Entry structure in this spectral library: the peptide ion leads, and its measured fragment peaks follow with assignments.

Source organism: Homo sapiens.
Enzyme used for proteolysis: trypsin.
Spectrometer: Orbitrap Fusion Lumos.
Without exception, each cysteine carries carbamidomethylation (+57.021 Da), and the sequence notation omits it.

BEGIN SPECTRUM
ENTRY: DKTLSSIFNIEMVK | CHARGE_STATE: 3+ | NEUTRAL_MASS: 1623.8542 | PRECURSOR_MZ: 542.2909
136.076,165;
147.112,339 "y(1)";
173.129,251;
175.119,157;
178.216,771;
197.127,208;
201.123,534;
203.121,341;
215.139,137;
228.134,198;
229.117,260;
230.113,233;
234.121,139;
242.150,311;
243.133,209;
246.181,211 "y(2)";
251.149,302;
261.087,133;
262.118,229;
329.182,166;
331.166,185;
343.158,160;
357.174,136 "internal NIE";
377.223,258 "y(3)";
401.289,163;
426.202,188;
444.208,448;
458.200,449;
485.757,178;
486.252,366;
506.265,568 "y(4)";
510.263,134;
514.368,144;
525.265,172;
557.290,291;
596.308,291;
612.410,250;
614.313,492 "b(6)-H2O";
619.348,526 "y(5)";
628.411,188;
629.397,456;
632.324,542 "b(6)";
656.361,224;
716.370,238 "y(6)-NH3";
727.398,156 "b(7)-H2O";
733.390,999 "y(6)";
742.480,174;
745.408,297 "b(7)";
773.413,619;
799.503,236;
834.437,286;
842.510,330;
855.540,427;
856.524,821;
863.434,187 "y(7)-NH3";
872.479,203;
873.465,226;
880.455,773 "y(7)";
953.531,151;
954.615,176;
969.538,189;
970.519,359;
971.544,898;
1110.309,135
END SPECTRUM
Reliability: 99%

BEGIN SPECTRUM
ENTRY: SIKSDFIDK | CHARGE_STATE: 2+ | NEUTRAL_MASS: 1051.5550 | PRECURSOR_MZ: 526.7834
101.071,36;
128.107,19;
129.102,128 "y(1)-H2O";
130.086,22 "y(1)-NH3";
136.075,34;
147.113,53 "y(1)";
157.097,17;
171.113,20;
173.128,999 "a(2)";
175.119,26;
178.217,17;
185.092,15;
199.180,31;
201.123,190 "b(2)";
222.124,15;
240.135,61;
258.145,78;
262.141,38 "y(2)";
270.108,19;
310.177,66;
329.219,15 "b(3)";
353.218,19;
369.178,17;
376.152,16;
421.191,15;
423.261,41;
430.195,15;
444.210,16;
458.730,24;
459.229,51;
462.254,15;
469.565,28;
469.901,21;
495.770,15;
497.269,14;
515.277,25;
515.771,18;
516.276,26;
517.771,63;
522.292,25 "y(4)";
543.273,22;
581.330,90;
596.804,16;
597.305,43;
597.804,63;
654.823,29;
655.318,99;
656.343,20;
678.341,17 "b(6)";
682.325,44;
688.334,15;
696.356,132;
703.846,37;
706.340,15 "y(6)-H2O";
731.855,25;
732.355,105;
795.413,121;
824.438,26;
825.435,50;
826.426,20;
834.433,35 "y(7)-H2O";
852.446,809 "y(7)";
917.449,21;
951.518,28
END SPECTRUM
Reliability: 99%

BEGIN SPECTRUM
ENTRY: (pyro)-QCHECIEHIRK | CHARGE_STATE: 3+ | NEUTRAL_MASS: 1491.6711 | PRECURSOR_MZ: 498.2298
129.066,292;
129.102,736 "y(1)-H2O";
130.086,180 "y(1)-NH3";
136.075,338;
141.102,131;
147.113,278 "y(1)";
157.133,185;
157.997,112;
175.119,461;
178.193,295;
194.459,137;
200.140,310 "y(3)-NH3^2";
201.086,321;
240.134,178;
244.075,260 "a(2)";
249.575,157;
262.589,163;
272.125,268;
277.183,242 "y(4)^2";
288.202,265;
296.863,179;
298.140,496;
303.212,328 "y(2)";
335.612,161;
338.147,188;
363.126,167;
392.150,284;
407.875,455 "y(9)^3";
408.542,217;
409.129,424 "b(3)";
416.297,527 "y(3)";
425.265,260;
429.741,168;
455.534,920;
462.577,603;
470.227,324;
478.259,367 "y(7)^2";
489.762,219;
492.229,273 "prec-H2O^3";
492.558,488 "prec-NH3^3";
533.777,367 "y(8)-H2O^2";
536.312,164;
538.174,393 "b(4)";
539.195,189 "b(8)^2";
542.780,348 "y(8)^2";
546.713,171;
547.267,292;
553.358,999 "y(4)";
608.930,164;
611.311,781 "y(9)^2";
632.316,230;
670.208,244 "a(5)";
682.401,474 "y(5)";
682.796,230;
683.296,253;
698.201,861 "b(5)";
734.333,238;
811.282,247 "b(6)";
940.326,232 "b(7)"
END SPECTRUM
Reliability: 99%